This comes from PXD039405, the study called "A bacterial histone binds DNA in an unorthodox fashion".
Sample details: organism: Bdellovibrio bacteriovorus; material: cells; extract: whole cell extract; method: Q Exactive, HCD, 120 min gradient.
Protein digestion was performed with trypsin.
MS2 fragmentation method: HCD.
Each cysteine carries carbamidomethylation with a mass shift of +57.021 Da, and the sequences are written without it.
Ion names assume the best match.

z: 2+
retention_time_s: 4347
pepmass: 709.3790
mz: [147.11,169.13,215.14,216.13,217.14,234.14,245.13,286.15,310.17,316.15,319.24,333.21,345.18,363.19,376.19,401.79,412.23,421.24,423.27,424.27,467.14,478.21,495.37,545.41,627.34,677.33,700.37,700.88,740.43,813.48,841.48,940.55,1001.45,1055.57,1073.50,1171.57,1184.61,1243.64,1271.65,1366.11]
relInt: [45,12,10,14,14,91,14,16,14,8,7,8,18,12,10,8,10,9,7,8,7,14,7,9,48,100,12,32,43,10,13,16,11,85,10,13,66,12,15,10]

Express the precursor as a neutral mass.
M = (m/z − 1.00728) × 2 = 1416.743 Da.

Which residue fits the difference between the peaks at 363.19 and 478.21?
For a gap of 115.02, the match is aspartate (D), with residue mass 115.03.

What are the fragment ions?
147.11 y1
234.14 y2
363.19 y3
478.21 y4
627.34 b5
740.43 b6
841.48 b7
421.24 b7++
940.55 b8
1055.57 b9
1184.61 b10
1271.65 b11
216.13 y2-H2O
345.18 y3-H2O
1243.64 y11-H2O
412.23 b7-H2O++
813.48 a7
700.37 p-H2O++
700.88 p-NH3++
215.14 IT internal
316.15 TVD internal

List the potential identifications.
{"RVEIEITVDESK": "near certain, 99%"}

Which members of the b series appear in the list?
b5, b6, b7, b8, b9, b10 and b11.

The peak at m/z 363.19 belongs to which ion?
The peak at m/z 363.19 is y3: the last 3 residues (ESK), charge 1+.